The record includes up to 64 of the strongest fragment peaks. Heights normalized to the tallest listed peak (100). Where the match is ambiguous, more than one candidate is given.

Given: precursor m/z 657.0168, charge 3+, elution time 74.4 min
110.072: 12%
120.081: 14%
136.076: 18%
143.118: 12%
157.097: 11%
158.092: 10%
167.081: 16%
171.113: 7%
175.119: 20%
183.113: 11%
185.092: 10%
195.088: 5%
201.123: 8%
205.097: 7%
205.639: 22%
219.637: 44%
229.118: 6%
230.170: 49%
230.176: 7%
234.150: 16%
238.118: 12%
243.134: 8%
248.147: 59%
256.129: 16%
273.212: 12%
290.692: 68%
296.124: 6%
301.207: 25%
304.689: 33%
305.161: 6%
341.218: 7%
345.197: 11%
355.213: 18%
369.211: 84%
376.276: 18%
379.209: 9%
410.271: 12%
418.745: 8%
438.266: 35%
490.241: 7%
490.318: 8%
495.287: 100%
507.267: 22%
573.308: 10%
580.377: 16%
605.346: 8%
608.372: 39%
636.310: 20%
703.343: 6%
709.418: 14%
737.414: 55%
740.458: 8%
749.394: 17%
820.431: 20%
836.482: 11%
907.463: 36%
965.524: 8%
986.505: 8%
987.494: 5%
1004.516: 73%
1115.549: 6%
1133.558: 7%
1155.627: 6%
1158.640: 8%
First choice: [TMT6plex]-AHGLEVEPSALEQGFR
Conf.: near certain
Could also be: none
Modified residues: a TMT 6/10/11-plex tag on the N-terminus; Chemical formula: C84[13C]4H138N23[15N]O27; Calculated monoisotopic mass: 1968.0268 Da; Mass error: +0.9 ppm; Bond coverage: 14 of 15; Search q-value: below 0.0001; Measured neutral mass: 1968.029 Da; Order not shown by the fragments: G14-F15
Ions assigned: 495.287: b3, 369.211: b5++, 1004.516: y9, 248.147: b3++, 737.414: b5, 230.170: whole tag, 219.637: b2++, 608.372: b4, 907.463: y8, 438.266: b2, 304.689: b4++, 301.207: b1, 507.267: y4, 820.431: y7, 636.310: y5, 175.119: y1, 749.394: y6, 580.377: a4, 167.081: internal PS-H2O, 256.129: internal PSA, 120.081: F immonium, 709.418: a5, 273.212: a1, 143.118: internal GL-CO, 238.118: internal PSA-H2O, 110.072: H immonium, 410.271: a2, 836.482: b6, 157.097: internal PS-CO, 158.092: y1-NH3, 185.092: internal PS, 379.209: y3, 243.134: internal LE, 201.123: internal EV-CO, 965.524: b7, 418.745: b6++, 986.505: y9-H2O, 490.241: y4-NH3, 1133.558: y10, 205.097: internal GF, 171.113: internal GL, 305.161: y2-NH3, 1115.549: y10-H2O, 229.118: internal EV, 195.088: internal HG, 987.494: y9-NH3

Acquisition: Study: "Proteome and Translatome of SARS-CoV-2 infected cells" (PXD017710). Material from Homo sapiens was analysed. Experimental condition: run type: fraction series; material: cells; fraction: 3. The sample was digested using trypsin. The fragmentation method was HCD, and the measurements were made on Q Exactive HF.